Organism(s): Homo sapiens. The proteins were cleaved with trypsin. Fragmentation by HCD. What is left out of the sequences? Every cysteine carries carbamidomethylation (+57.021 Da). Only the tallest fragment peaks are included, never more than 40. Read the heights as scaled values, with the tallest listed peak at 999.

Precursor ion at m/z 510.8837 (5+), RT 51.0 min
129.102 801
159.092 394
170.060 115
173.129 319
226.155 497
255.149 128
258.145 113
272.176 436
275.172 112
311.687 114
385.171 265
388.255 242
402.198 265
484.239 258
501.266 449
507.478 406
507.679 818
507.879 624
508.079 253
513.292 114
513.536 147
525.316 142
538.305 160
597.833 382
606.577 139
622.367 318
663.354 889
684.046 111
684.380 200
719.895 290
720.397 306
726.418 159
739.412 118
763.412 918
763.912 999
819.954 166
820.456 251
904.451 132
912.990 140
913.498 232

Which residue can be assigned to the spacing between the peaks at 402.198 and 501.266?
That is a gap of 99.068, so it matches valine (V) (residue mass 99.068).

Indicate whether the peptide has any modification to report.
Modifications to report: none.

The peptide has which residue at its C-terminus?
Lysine (K)

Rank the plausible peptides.
- KGTDVPKWISIMTERSVPHLQK, 99%

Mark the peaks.
763.912 → y13++ iso1
763.412 → y13++
663.354 → y11++
507.679 → precursor-NH3^5 iso1
129.102 → y1-H2O
507.879 → precursor-NH3^5 iso2
226.155 → internal-PK
501.266 → b5
507.478 → precursor-NH3^5
159.092 → immonium W
597.833 → y10++
622.367 → y5
720.397 → y12++ iso1
719.895 → y12++
402.198 → b4
385.171 → b4-NH3
484.239 → b5-NH3
508.079 → precursor-NH3^5 iso3
820.456 → y14++ iso1
388.255 → y3
913.498 → y15++ iso1
684.380 → y17+++ iso1
819.954 → y14++
538.305 → y9-H2O++
726.418 → b7
525.316 → y4
912.990 → y15++
311.687 → y5++
513.292 → b9++
258.145 → y2-NH3
275.172 → y2
684.046 → y17+++

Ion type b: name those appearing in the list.
b4, b5, b7 and b9.

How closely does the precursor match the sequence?
The computed m/z is 510.8830; the error is therefore +1.3 ppm.